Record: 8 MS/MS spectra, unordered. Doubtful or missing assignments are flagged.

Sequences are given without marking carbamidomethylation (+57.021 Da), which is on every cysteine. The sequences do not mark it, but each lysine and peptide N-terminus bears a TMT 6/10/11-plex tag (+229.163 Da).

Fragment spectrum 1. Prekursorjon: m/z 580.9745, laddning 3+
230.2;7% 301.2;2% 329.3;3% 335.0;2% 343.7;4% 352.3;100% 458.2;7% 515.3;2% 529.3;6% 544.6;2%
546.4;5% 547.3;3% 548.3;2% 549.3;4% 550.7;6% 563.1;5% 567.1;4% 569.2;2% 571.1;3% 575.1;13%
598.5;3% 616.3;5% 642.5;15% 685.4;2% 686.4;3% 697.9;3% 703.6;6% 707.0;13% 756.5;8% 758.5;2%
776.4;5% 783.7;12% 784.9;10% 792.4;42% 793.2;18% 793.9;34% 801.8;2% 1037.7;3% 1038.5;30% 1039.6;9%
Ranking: {"VEASCFDGNKR": 0.99}
Elemental formula: C68[13C]8H123N19[15N]2O23S | Calculated mass: 1739.9030 Da | Organism: Saccharomyces cerevisiae | Observed mass: 1739.902 Da | Residues whose order the peaks leave open: F6-D7, G8-K10
Fragment matches: 301.2: a1, 329.3: b1, 352.3: y4++, 458.2: b2, 515.3: y2-NH3, 529.3: b3, 575.1: precursor-H2O+++, 616.3: b4, 642.5: y9++, 685.4: y4-H2O, 686.4: y4-NH3, 697.9: y10-H2O++, 707.0: y10++, 758.5: b5-H2O, 776.4: b5, 783.7: b10++, 1038.5: b7, 1039.6: b7 isotope

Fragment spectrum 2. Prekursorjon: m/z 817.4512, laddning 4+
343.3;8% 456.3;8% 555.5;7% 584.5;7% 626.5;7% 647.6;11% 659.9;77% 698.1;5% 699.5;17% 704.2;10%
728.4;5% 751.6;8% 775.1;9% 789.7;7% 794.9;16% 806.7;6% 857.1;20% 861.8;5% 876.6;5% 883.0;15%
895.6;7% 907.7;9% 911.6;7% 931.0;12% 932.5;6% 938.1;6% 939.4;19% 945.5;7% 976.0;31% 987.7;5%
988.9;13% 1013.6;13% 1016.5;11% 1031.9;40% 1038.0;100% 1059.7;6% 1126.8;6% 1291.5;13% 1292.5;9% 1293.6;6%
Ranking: {"ILQDDMACDVIKIGNFVTNKER": 0.99}
Elemental formula: C134[13C]12H243N34[15N]3O42S2 | Calculated mass: 3265.7771 Da | Organism: Saccharomyces cerevisiae | Observed mass: 3265.776 Da | Residues whose order the peaks leave open: D5-M6, G14-V17, T18-E21
Fragment matches: 343.3: b1, 456.3: b2, 584.5: b3, 626.5: y12+++, 647.6: y9++, 659.9: y13+++, 698.1: y14+++, 699.5: b4, 704.2: y10++, 775.1: y16+++, 857.1: y18+++, 876.6: y5, 883.0: y11++, 931.0: b12++, 939.4: y12++, 945.5: b6, 987.7: b13++, 988.9: y13++ or b20+++, 1016.5: b7, 1031.9: b21+++, 1291.5: b9, 1292.5: b9 isotope

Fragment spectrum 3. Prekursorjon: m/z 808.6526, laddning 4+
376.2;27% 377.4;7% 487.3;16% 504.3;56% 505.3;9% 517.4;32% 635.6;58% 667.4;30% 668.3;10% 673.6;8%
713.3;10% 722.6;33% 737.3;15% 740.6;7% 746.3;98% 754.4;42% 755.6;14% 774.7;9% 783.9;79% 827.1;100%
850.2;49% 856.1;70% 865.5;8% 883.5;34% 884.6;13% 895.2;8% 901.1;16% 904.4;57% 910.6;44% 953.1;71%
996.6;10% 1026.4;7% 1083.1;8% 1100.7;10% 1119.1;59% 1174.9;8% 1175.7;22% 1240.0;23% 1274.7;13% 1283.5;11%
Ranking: {"CARDWDITREQQDNFAIESYQK": 0.99}
Elemental formula: C134[13C]8H217N37[15N]2O45S | Calculated mass: 3230.5821 Da | Organism: Saccharomyces cerevisiae | Observed mass: 3230.581 Da | Residues whose order the peaks leave open: C1-D6, I7-E10
Fragment matches: 376.2: y1, 377.4: y1 isotope, 487.3: y2-NH3, 504.3: y2, 505.3: y2 isotope, 517.4: b6++, 635.6: b13+++, 667.4: y3, 668.3: y3 isotope, 673.6: b14+++, 722.6: b15+++ or y10++, 746.3: b16+++, 754.4: y4, 783.9: b17+++, 827.1: b18+++, 850.2: y12++, 856.1: b19+++, 865.5: y5-H2O, 883.5: y5, 884.6: y5 isotope, 895.2: b12++, 996.6: y6, 1083.1: b15++, 1174.9: b17++, 1240.0: b18++, 1283.5: b19++

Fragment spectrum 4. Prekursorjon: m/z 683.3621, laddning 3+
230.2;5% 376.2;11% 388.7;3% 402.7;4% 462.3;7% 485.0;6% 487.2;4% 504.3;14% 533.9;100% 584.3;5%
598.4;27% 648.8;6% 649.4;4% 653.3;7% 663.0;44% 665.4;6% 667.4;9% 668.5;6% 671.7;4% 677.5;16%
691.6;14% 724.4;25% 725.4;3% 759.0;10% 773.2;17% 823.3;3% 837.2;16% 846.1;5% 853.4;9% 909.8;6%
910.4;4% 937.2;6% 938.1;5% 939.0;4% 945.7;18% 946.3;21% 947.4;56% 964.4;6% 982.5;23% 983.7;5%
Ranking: {"KGCFDEEGYQK": 0.99}
Elemental formula: C82[13C]12H145N18[15N]3O27S | Calculated mass: 2047.0653 Da | Organism: Saccharomyces cerevisiae | Observed mass: 2047.064 Da | Residues whose order the peaks leave open: K1-C3, F4-D5
Fragment matches: 376.2: y1, 402.7: b3++, 487.2: y2-NH3, 504.3: y2, 533.9: b5++, 598.4: b6++, 649.4: y3-H2O, 663.0: b7++, 667.4: y3, 677.5: precursor-H2O+++, 691.6: b8++, 724.4: y4, 725.4: y4 isotope, 773.2: b9++, 837.2: b10++, 853.4: y5, 964.4: y6-H2O, 982.5: y6, 983.7: y6 isotope

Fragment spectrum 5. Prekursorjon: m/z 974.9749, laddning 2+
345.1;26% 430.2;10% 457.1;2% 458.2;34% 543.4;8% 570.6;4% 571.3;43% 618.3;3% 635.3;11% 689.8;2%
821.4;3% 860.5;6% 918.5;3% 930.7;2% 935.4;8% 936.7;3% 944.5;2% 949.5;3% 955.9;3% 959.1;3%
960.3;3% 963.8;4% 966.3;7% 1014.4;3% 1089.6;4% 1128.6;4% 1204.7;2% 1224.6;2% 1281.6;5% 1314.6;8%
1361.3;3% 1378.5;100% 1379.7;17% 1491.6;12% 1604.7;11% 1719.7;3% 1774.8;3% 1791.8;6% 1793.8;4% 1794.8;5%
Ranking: {"DIIPGCENWPSFER": 0.99}
Elemental formula: C84[13C]4H130N21[15N]O26S | Calculated mass: 1947.9352 Da | Organism: Saccharomyces cerevisiae | Observed mass: 1947.935 Da | Residues whose order the peaks leave open: C6-E7, P10-E13
Fragment matches: 345.1: b1, 430.2: a2, 458.2: b2, 543.4: a3, 571.3: b3, 618.3: y5-NH3, 635.3: y5, 689.8: y11++, 821.4: y6, 918.5: y7-NH3, 935.4: y7, 1014.4: b7, 1128.6: b8, 1224.6: y9, 1281.6: y10, 1314.6: b9, 1378.5: y11, 1379.7: y11 isotope, 1491.6: y12, 1604.7: y13, 1774.8: b13

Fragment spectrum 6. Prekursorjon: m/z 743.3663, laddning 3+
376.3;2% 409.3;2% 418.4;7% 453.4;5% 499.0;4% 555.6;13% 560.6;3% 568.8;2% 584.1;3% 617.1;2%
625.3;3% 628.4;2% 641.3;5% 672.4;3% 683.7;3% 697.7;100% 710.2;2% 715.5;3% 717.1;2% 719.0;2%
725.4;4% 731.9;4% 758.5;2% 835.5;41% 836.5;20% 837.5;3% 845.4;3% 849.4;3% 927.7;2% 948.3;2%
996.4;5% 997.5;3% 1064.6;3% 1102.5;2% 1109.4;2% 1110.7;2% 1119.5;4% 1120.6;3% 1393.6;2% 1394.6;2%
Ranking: not identified
Observed mass: 2227.077 Da

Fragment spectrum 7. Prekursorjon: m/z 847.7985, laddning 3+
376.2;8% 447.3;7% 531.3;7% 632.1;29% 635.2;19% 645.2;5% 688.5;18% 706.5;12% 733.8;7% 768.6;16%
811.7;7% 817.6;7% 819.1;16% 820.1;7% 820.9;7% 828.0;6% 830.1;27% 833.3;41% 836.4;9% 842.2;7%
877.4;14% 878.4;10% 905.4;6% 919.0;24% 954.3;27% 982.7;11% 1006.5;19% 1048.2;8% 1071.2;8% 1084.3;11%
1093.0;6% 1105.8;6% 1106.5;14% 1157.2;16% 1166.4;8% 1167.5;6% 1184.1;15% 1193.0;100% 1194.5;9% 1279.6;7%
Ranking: {"TAENFLKLCEGNAGMAK": 0.99}
Elemental formula: C102[13C]12H188N25[15N]3O32S2 | Calculated mass: 2540.3700 Da | Organism: Saccharomyces cerevisiae | Observed mass: 2540.374 Da | Residues whose order the peaks leave open: A2-E3, F5-L6, G11-N12
Fragment matches: 376.2: y1, 447.3: y2, 531.3: b3, 632.1: b7++, 635.2: y4, 645.2: b4, 688.5: b8++, 706.5: y5, 768.6: b9++, 819.1: y11++, 833.3: b10++, 877.4: y7, 905.4: b6, 919.0: b12++, 954.3: b13++, 982.7: b14++, 1006.5: y8, 1048.2: b15++, 1106.5: y16++, 1166.4: y9, 1167.5: y9 isotope, 1279.6: y10

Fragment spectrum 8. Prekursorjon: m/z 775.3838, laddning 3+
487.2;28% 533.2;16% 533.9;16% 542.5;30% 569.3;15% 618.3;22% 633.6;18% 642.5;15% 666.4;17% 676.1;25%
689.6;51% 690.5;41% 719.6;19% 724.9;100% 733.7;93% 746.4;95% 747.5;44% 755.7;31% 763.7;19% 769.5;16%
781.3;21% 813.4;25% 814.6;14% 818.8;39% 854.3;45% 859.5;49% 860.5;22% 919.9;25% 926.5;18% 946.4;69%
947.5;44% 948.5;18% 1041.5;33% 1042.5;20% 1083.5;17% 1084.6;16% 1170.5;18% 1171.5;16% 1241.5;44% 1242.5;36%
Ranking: {"CYLFIDEAHSIGAMGPTGR": 0.99}
Elemental formula: C99[13C]4H159N26[15N]O30S2 | Calculated mass: 2323.1292 Da | Organism: Saccharomyces cerevisiae | Observed mass: 2323.130 Da | Residues whose order the peaks leave open: C1-L3, G15-R19
Fragment matches: 487.2: y5, 542.5: y11++, 618.3: y6, 642.5: y13++, 666.4: b3, 689.6: b9++, 733.7: b10++, 746.4: y8, 747.5: y8 isotope, 769.5: precursor-H2O+++, 813.4: b4, 814.6: b4 isotope, 818.8: b12++, 854.3: b13++, 859.5: y9, 860.5: y9 isotope, 919.9: b14++, 926.5: b5, 946.4: y10, 947.5: y10 isotope, 1041.5: b6, 1042.5: b6 isotope, 1083.5: y11, 1170.5: b7, 1171.5: b7 isotope, 1241.5: b8, 1242.5: b8 isotope

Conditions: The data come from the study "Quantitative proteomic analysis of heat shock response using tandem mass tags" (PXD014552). Sample organism: Saccharomyces cerevisiae. Yeast proteome changes during the heat shock response were quantified with TMT 2-plex labelling to assess the precision of peptide-level quantitation using multinotch MS3. Each labelled mix combines two conditions, was fractionated by basic-pH reversed-phase chromatography, and was analysed as a series of fractions; three such experiments were run. The fragment scans are low resolution (about ±0.5 m/z).